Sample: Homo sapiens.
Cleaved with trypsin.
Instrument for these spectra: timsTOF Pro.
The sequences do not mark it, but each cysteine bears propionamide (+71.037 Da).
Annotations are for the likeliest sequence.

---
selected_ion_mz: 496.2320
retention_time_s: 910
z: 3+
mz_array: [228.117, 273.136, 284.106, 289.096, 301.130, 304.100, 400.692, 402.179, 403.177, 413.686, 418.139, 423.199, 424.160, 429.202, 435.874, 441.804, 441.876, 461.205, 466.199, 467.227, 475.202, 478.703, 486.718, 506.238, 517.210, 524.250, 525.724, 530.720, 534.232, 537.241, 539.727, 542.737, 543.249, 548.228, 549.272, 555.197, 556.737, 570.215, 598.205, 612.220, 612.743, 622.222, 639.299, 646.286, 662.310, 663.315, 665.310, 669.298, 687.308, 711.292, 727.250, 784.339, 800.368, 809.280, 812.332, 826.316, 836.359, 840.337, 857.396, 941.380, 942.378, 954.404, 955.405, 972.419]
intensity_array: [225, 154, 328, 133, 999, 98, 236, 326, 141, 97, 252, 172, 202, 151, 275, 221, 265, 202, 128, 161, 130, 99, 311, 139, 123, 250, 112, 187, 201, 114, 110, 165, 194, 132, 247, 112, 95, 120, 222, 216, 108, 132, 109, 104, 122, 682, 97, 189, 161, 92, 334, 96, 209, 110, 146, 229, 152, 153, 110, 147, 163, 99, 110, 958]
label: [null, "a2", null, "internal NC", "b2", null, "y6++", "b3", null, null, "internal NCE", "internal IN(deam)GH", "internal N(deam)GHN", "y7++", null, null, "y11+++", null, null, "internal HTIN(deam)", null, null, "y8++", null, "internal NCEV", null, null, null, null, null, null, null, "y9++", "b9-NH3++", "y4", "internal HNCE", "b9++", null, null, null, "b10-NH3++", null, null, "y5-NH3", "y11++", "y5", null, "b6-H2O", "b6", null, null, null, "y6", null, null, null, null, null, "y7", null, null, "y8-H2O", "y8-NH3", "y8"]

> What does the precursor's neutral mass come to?
From (m/z − 1.00728) × 3 we get 1485.674 Da.

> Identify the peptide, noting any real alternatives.
YHTIN(deam)GHNCEVK
ID confidence: 0.99